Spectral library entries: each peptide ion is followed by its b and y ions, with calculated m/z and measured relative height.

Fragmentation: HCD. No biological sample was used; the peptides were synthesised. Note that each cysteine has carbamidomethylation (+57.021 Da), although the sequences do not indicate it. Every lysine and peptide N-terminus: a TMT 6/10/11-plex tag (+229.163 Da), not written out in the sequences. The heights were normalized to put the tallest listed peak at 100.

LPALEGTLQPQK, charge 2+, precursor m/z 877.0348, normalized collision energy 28
343.2543:100 [b1]
376.2757:14 [y1]
440.3070:2 [b2]
504.3343:2 [y2]
511.3441:7 [b3]
601.3871:65 [y3]
624.4282:8 [b4]
705.9113:20 [y11++]
729.4457:9 [y4]
753.4708:10 [b5]
842.5297:5 [y5]
911.5400:4 [b7]
943.5774:2 [y6]
1000.5989:8 [y7]
1024.6240:4 [b8]
1129.6415:4 [y8]
1152.6826:11 [b9]
1242.7255:2 [y9]
1410.8154:16 [y11]

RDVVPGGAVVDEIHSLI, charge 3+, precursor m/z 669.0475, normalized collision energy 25
647.8694:33 [b11++]
712.3907:100 [b12++]
768.9328:100 [b13++]

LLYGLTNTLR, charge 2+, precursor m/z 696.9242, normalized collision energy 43
175.1190:90 [y1]
288.2030:17 [y2]
343.2543:100 [b1]
389.2507:13 [y3]
456.3383:42 [b2]
604.3413:7 [y5]
619.4017:22 [b3]
676.4232:48 [b4]
774.4468:27 [y7]
789.5072:36 [b5]
890.5549:18 [b6]
937.5101:36 [y8]
1004.5978:14 [b7]
1050.5942:31 [y9]

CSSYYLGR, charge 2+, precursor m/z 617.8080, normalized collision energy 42
175.1190:95 [y1]
232.1404:26 [y2]
345.2245:12 [y3]
390.2009:33 [b1]
477.2329:19 [b2]
508.2878:12 [y4]
564.2649:80 [b3]
671.3511:10 [y5]
727.3282:100 [b4]
758.3832:13 [y6]
845.4152:24 [y7]
890.3916:46 [b5]
1003.4756:6 [b6]
1060.4971:12 [b7]

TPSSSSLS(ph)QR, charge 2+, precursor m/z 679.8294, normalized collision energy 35
175.1190:55 [y1]
303.1775:30 [y2]
331.2179:100 [b1]
515.3027:6 [b3]
602.3347:4 [b4]
689.3668:8 [b5]
776.3987:15 [b6]
844.3560:7 [y7]
889.4828:8 [b7]

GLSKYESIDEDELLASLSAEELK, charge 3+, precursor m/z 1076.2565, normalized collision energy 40
287.1917:6 [b1]
376.2757:44 [y1]
400.2757:7 [b2]
422.7865:6 [b4++]
487.3078:3 [b3]
489.3598:26 [y2]
504.3181:7 [b5++]
568.8394:22 [b6++]
612.3555:19 [b7++]
618.4024:21 [y3]
668.8975:9 [b8++]
726.4109:56 [b9++]
747.4450:18 [y4]
790.9323:14 [b10++]
818.4821:15 [y5]
844.5657:5 [b4]
848.4457:100 [b11++]
905.5141:31 [y6]
912.9670:96 [b12++]
969.5090:37 [b13++]
1007.6290:3 [b5]
1018.5982:12 [y7]
1026.0510:13 [b14++]
1061.5696:4 [b15++]
1105.0857:1 [b16++]
1105.6302:21 [y8]
1136.6716:5 [b6]
1176.6674:19 [y9]
1223.7036:5 [b7]
1289.7513:8 [y10]
1336.7877:2 [b8]
1402.8354:2 [y11]
1451.8146:5 [b9]
1531.8781:2 [y12]
1580.8572:1 [b10]
1695.8842:5 [b11]
1824.9268:4 [b12]
1938.0109:1 [b13]

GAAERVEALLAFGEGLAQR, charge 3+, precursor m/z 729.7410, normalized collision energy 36
120.0811:17 [immonium F]
175.1190:60 [y1]
287.1917:6 [b1]
303.1775:7 [y2]
357.7084:36 [b5++]
374.2146:11 [y3]
407.2426:5 [b6++]
429.2659:12 [b3]
439.2299:3 [y8++]
471.7639:55 [b7++]
487.2987:5 [y4]
507.2825:26 [b8++]
544.3202:62 [y5]
558.3085:21 [b4]
563.8245:48 [b9++]
620.3666:65 [b10++]
655.8851:86 [b11++]
673.3628:12 [y6]
714.4096:3 [b5]
729.4193:88 [b12++]
757.9301:35 [b13++]
813.4780:1 [b6]
815.4572:24 [y15++]
822.4514:49 [b14++]
850.9621:100 [b15++]
877.4526:62 [y8]
879.9785:2 [y16++]
907.5042:30 [b16++]
915.4971:6 [y17++]
942.5206:6 [b7]
943.0227:24 [b17++]
948.4897:80 [y9]
951.0156:7 [y18++]
1007.0519:22 [b18++]
1013.5577:4 [b8]
1061.5739:43 [y10]
1126.6418:9 [b9]
1174.6578:18 [y11]
1239.7258:7 [b10]
1245.6949:30 [y12]
1310.7629:9 [b11]
1374.7375:10 [y13]
1457.8314:1 [b12]
1473.8060:11 [y14]